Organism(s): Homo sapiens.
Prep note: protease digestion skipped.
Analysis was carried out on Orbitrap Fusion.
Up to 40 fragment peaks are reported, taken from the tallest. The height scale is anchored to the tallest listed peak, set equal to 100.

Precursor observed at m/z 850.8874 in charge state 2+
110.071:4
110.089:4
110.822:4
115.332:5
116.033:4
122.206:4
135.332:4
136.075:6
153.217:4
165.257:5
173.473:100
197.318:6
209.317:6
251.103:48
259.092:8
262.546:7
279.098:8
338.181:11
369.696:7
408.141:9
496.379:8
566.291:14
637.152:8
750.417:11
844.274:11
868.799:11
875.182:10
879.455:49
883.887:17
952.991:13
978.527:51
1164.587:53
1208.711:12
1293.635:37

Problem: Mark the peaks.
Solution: 1164.59 y(10), 978.53 y(8), 879.46 y(7), 251.10 a(2), 1293.64 y(11), 566.29 y(4), 338.18 y(2), 750.42 y(6), 408.14 b(3), 259.09 int EE, 279.10 b(2), 136.08 immonium Y

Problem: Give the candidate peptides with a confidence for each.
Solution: DYEEGEVEALLDRY - confident, 99%

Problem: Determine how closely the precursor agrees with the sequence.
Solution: The calculated m/z equals 850.8861; accordingly, the error equals +1.5 ppm.

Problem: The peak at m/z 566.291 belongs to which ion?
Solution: Peak m/z 566.291 -> y(4): the last 4 residues (LDRY), charge 1+.

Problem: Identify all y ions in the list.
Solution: y2, y4, y6, y7, y8, y10 and y11.

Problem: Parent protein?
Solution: 5-hydroxymethyl-dUMP N-hydrolase (DNPH1, O43598), residues 144 to 157.